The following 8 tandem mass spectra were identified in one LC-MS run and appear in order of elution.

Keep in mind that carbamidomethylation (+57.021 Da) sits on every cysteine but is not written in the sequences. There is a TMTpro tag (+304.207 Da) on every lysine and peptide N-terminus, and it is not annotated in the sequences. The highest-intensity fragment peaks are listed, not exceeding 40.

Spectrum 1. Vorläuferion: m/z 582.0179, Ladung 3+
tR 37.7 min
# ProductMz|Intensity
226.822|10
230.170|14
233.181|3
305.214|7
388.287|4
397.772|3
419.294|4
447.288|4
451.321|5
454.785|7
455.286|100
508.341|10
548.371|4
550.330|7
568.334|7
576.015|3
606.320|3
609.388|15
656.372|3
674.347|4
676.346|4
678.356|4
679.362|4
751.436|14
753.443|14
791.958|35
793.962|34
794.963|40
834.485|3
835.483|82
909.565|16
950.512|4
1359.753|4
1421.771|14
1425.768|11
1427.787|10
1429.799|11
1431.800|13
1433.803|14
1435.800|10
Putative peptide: GKDPETGK
Est. probability: 0.99
Modifications: only the fixed ones
Elemental formula: C58[13C]21H133N13[15N]6O23
Bond coverage: 5 of 7
Precursor neutral mass: 1743.032 Da
Order not fixed by the main ion series: G1-K2, P4-E5
Fragment matches:
| m/z | ion |
|---|---|
| 305.214 | intact tag |
| 397.772 | b2²⁺ |
| 451.321 | y1 |
| 455.286 | b3²⁺ |
| 508.341 | y2 |
| 568.334 | b5²⁺ |
| 576.015 | precursor-H2O³⁺ |
| 609.388 | y3 |
| 835.483 | y5 |
| 909.565 | b3 |
| 950.512 | y6 |

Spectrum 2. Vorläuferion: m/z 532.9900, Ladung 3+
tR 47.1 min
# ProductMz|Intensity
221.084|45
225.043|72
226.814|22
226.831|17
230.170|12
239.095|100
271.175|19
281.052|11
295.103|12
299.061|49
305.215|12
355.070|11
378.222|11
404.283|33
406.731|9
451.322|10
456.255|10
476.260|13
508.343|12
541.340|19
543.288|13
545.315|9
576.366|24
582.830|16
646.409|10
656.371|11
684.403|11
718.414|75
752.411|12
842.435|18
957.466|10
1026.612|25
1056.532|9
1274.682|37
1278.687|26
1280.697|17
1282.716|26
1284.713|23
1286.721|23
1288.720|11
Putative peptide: TGLIRDEGK
Est. probability: 0.90
Modifications: only the fixed ones
Elemental formula: C57[13C]14H123N15[15N]4O21
Bond coverage: 4 of 8
Precursor neutral mass: 1595.948 Da
Order not fixed by the main ion series: T1-L3, I4-R5, D6-E7
Fragment matches:
| m/z | ion |
|---|---|
| 305.215 | intact tag |
| 451.322 | y1 |
| 508.343 | y2 |
| 545.315 | b7²⁺ |
| 576.366 | b3 |
| 752.411 | y4 |

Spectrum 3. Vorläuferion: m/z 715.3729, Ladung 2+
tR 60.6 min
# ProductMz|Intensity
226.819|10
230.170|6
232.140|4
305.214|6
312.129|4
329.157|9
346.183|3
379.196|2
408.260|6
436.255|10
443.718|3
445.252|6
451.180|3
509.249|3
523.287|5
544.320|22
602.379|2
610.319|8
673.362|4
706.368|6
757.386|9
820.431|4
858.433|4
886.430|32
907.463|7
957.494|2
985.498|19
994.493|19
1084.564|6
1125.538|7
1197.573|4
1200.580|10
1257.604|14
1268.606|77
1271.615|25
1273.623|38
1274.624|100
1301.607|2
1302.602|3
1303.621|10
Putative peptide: MSSFEVVNGR
Est. probability: 0.99
Modifications: only the fixed ones
Elemental formula: C55[13C]7H101N15[15N]2O19S
Bond coverage: 8 of 9
Precursor neutral mass: 1428.731 Da
Order not fixed by the main ion series: G9-R10
Fragment matches:
| m/z | ion |
|---|---|
| 232.140 | y2 |
| 305.214 | intact tag |
| 329.157 | y3-NH3 |
| 346.183 | y3 |
| 408.260 | a1 |
| 436.255 | b1 |
| 445.252 | y4 |
| 451.180 | internal SSFE |
| 523.287 | b2 |
| 544.320 | y5 |
| 610.319 | b3 |
| 673.362 | y6 |
| 706.368 | precursor-H2O²⁺ |
| 757.386 | b4 |
| 820.431 | y7 |
| 858.433 | a5 |
| 886.430 | b5 |
| 907.463 | y8 |
| 985.498 | b6 |
| 994.493 | y9 |
| 1084.564 | b7 |

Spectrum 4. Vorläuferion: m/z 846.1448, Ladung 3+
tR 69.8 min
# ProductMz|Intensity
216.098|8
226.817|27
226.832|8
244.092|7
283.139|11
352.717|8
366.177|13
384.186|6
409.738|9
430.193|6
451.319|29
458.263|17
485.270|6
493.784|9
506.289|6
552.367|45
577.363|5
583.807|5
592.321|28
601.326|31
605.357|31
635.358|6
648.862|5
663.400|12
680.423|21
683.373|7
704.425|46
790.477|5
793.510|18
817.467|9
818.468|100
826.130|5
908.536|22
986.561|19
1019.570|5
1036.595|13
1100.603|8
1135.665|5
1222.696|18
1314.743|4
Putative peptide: SGGVVNPANTISVQDLQTK
Est. probability: 0.99
Modifications: only the fixed ones
Elemental formula: C97[13C]14H188N26[15N]4O36
Bond coverage: 14 of 18
Precursor neutral mass: 2535.413 Da
Order not fixed by the main ion series: S1-G3, P7-A8, T10-I11
Fragment matches:
| m/z | ion |
|---|---|
| 216.098 | internal NT |
| 244.092 | internal QD |
| 283.139 | internal NPA |
| 384.186 | internal PANT |
| 430.193 | internal SVQD |
| 451.319 | y1 |
| 506.289 | b3 |
| 552.367 | y2 |
| 577.363 | a4 |
| 605.357 | b4 |
| 663.400 | y3-NH3 |
| 680.423 | y3 |
| 704.425 | b5 |
| 790.477 | a6 |
| 793.510 | y4 |
| 818.468 | b6 |
| 908.536 | y5 |
| 986.561 | b8 |
| 1019.570 | y6-NH3 |
| 1036.595 | y6 |
| 1100.603 | b9 |
| 1135.665 | y7 |
| 1222.696 | y8 |
| 1314.743 | b11 |

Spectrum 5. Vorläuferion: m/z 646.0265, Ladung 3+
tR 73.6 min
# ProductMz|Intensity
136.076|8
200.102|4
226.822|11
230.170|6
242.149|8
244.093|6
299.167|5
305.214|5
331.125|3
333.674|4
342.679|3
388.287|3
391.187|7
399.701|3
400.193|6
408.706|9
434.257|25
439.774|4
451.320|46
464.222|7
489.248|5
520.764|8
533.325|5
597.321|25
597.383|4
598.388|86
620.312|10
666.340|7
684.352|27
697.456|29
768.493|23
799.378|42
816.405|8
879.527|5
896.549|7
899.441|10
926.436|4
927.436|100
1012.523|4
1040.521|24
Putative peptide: EYSDQIQAVFK
Est. probability: 0.99
Modifications: only the fixed ones
Elemental formula: C76[13C]14H140N16[15N]4O26
Bond coverage: 10 of 10
Precursor neutral mass: 1935.058 Da
Order not fixed by the main ion series: none
Fragment matches:
| m/z | ion |
|---|---|
| 136.076 | imm. Y |
| 200.102 | internal QA |
| 242.149 | internal QI |
| 244.093 | internal DQ |
| 305.214 | intact tag |
| 331.125 | internal SDQ |
| 434.257 | b1 |
| 451.320 | y1 |
| 597.321 | b2 |
| 598.388 | y2 |
| 666.340 | b3-H2O |
| 684.352 | b3 |
| 697.456 | y3 |
| 768.493 | y4 |
| 799.378 | b4 |
| 879.527 | y5-NH3 |
| 896.549 | y5 |
| 899.441 | a5 |
| 927.436 | b5 |
| 1012.523 | a6 |
| 1040.521 | b6 |

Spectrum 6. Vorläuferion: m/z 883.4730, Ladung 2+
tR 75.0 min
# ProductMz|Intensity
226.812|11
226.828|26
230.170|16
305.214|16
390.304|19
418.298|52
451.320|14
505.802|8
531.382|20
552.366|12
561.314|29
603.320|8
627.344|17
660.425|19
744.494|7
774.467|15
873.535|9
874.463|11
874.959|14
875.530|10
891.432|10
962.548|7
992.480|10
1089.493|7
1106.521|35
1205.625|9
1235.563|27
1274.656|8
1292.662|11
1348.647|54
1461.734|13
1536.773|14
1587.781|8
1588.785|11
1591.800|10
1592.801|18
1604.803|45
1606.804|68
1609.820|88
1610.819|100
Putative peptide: LLENTSNESWLR
Est. probability: 0.99
Modifications: only the fixed ones
Elemental formula: C71[13C]7H125N19[15N]2O25
Bond coverage: 8 of 11
Precursor neutral mass: 1764.931 Da
Order not fixed by the main ion series: N7-E8, W10-R12
Fragment matches:
| m/z | ion |
|---|---|
| 305.214 | intact tag |
| 390.304 | a1 |
| 418.298 | b1 |
| 531.382 | b2 |
| 561.314 | y4 |
| 660.425 | b3 |
| 774.467 | b4 |
| 874.463 | precursor-H2O²⁺ |
| 874.959 | precursor-NH3²⁺ |
| 891.432 | y7 |
| 962.548 | b6 |
| 992.480 | y8 |
| 1089.493 | y9-NH3 |
| 1106.521 | y9 |
| 1205.625 | b8 |
| 1235.563 | y10 |
| 1274.656 | b9-H2O |
| 1292.662 | b9 |
| 1348.647 | y11 |

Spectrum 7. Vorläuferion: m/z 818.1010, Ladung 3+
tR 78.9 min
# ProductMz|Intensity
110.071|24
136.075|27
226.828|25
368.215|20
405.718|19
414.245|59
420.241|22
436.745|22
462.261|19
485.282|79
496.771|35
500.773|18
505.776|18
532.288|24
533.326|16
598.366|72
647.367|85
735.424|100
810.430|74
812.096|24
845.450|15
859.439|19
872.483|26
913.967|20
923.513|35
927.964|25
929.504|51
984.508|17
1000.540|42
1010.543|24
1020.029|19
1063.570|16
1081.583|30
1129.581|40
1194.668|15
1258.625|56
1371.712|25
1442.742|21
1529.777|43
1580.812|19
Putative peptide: DINYLSALEEAGHHIAPAAR
Est. probability: 0.99
Modifications: only the fixed ones
Elemental formula: C102[13C]7H171N29[15N]2O33
Bond coverage: 16 of 19
Precursor neutral mass: 2451.281 Da
Order not fixed by the main ion series: P17-R20
Fragment matches:
| m/z | ion |
|---|---|
| 110.071 | imm. H |
| 136.075 | imm. Y |
| 368.215 | y7²⁺ |
| 414.245 | y4 |
| 420.241 | b1 |
| 436.745 | y8²⁺ |
| 485.282 | y5 |
| 500.773 | y10²⁺ |
| 533.326 | b2 |
| 598.366 | y6 |
| 647.367 | b3 |
| 735.424 | y7 |
| 810.430 | b4 |
| 812.096 | precursor-H2O³⁺ |
| 859.439 | b13²⁺ |
| 872.483 | y8 |
| 923.513 | b5 |
| 927.964 | b14²⁺ |
| 929.504 | y9 |
| 984.508 | b15²⁺ |
| 1000.540 | y10 |
| 1010.543 | b6 |
| 1020.029 | b16²⁺ |
| 1063.570 | b7-H2O |
| 1081.583 | b7 |
| 1129.581 | y11 |
| 1194.668 | b8 |
| 1258.625 | y12 |
| 1371.712 | y13 |
| 1442.742 | y14 |
| 1529.777 | y15 |
| 1580.812 | b12 |

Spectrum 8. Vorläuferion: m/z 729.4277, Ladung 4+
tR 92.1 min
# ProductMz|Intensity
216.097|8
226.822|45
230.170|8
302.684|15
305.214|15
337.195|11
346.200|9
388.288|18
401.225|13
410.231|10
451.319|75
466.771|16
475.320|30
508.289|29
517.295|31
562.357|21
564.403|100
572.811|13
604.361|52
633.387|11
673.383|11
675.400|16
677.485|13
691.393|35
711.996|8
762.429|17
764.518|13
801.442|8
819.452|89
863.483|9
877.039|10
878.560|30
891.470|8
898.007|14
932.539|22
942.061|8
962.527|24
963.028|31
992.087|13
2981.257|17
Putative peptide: GIESQITEAEKEINSILK
Est. probability: 0.99
Modifications: only the fixed ones
Elemental formula: C110[13C]21H223N25[15N]6O41
Bond coverage: 13 of 17
Precursor neutral mass: 2913.682 Da
Order not fixed by the main ion series: G1-I2, T7-E8, A9-K11
Fragment matches:
| m/z | ion |
|---|---|
| 216.097 | internal SQ |
| 305.214 | intact tag |
| 451.319 | y1 |
| 475.320 | b2 |
| 564.403 | y2 |
| 604.361 | b3 |
| 633.387 | internal AEK |
| 673.383 | b4-H2O |
| 677.485 | y3 |
| 691.393 | b4 |
| 762.429 | internal EAEK |
| 764.518 | y4 |
| 801.442 | b5-H2O |
| 819.452 | b5 |
| 877.039 | y10²⁺ |
| 878.560 | y5 |
| 898.007 | b11²⁺ |
| 932.539 | b6 |
| 962.527 | b12²⁺ |
| 963.028 | b12²⁺+i |
| 992.087 | y12²⁺ |

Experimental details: The sample analysed here came from Bdellovibrio bacteriovorus HD100. Protease used: trypsin. Acquisition instrument: Orbitrap Fusion Lumos.